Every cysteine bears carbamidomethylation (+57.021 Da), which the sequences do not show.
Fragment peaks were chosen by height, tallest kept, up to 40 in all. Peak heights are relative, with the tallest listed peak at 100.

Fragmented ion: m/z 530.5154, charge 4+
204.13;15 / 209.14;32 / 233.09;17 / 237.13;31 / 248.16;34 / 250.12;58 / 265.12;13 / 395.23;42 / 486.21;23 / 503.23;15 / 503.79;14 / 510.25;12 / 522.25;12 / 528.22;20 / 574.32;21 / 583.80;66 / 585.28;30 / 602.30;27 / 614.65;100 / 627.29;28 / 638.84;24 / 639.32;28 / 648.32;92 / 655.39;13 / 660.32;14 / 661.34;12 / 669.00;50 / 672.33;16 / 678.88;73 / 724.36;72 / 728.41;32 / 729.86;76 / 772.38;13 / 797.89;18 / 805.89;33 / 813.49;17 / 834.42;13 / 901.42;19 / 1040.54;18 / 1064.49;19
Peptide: NYGRAVYECLRGGLDFTK
Estimated confidence: 99%
Modified residues: only the fixed ones
Error: +0.4 ppm
Bonds covered: 9 of 17
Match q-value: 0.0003
Stretches of unproven order: G3-V6, L10-L14, T17-K18
What each peak is: y16+++ 614.65, y11++ 648.32, y12++ 729.86, y10++ 583.80, a2 250.12, y17+++ 669.00, y3 395.23, y2 248.16, y11-H2O++ 639.32, y9++ 503.79, b6 661.34, y4 510.25

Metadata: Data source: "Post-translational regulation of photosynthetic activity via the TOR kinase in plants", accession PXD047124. Species of origin: Nicotiana benthamiana. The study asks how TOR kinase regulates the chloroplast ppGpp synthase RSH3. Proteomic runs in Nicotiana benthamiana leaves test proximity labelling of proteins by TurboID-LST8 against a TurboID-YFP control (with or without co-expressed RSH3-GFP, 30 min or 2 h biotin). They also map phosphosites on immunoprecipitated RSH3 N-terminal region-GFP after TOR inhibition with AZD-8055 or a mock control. Recorded for this sample: material: leaf; treatment: vehicle (DMSO). For digestion, trypsin was used. Which instrument and fragmentation? Q Exactive and HCD.